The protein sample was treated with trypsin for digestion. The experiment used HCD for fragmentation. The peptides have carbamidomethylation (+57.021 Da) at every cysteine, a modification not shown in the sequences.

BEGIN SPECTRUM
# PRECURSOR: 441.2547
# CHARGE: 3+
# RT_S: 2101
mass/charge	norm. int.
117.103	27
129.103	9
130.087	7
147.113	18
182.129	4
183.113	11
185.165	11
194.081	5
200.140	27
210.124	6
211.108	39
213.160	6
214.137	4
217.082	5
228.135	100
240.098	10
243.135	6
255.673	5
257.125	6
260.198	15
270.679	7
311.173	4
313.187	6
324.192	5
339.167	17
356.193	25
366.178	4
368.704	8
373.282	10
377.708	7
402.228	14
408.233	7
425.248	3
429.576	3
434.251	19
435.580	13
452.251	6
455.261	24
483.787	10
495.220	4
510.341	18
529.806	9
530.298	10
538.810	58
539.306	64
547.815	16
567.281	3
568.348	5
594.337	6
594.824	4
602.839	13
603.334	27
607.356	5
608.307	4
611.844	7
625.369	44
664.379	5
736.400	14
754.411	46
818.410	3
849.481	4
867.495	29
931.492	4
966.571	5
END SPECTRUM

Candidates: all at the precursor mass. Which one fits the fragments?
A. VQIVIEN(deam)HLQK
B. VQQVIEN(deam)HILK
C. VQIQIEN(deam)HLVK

Option B, VQQVIEN(deam)HILK.

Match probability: 99%
Annotation: y1-H2O (129.103) | y1-NH3 (130.087) | y1 (147.113) | internal-VI-CO (185.165) | a2 (200.140) | b2-H2O (210.124) | b2-NH3 (211.108) | internal-VI (213.160) | b2 (228.135) | internal-IE (243.135) | y4++ (255.673) | internal-QQ (257.125) | y2 (260.198) | y5++ (313.187) | b3-NH3 (339.167) | b3 (356.193) | internal-N(deam)HI (366.178) | y6-H2O++ (368.704) | y3 (373.282) | y6++ (377.708) | y10+++ (408.233) | y7-H2O++ (425.248) | y7++ (434.251) | p-NH3+++ (435.580) | b4 (455.261) | y8++ (483.787) | internal-IEN(deam)H (495.220) | y4 (510.341) | y9-H2O++ (538.810) | y9-NH3++ (539.306) | y9++ (547.815) | b5 (568.348) | y10-H2O++ (602.839) | y10-NH3++ (603.334) | y10++ (611.844) | y5 (625.369) | y6-H2O (736.400) | y6 (754.411) | y7-H2O (849.481) | y7 (867.495) | y8 (966.571)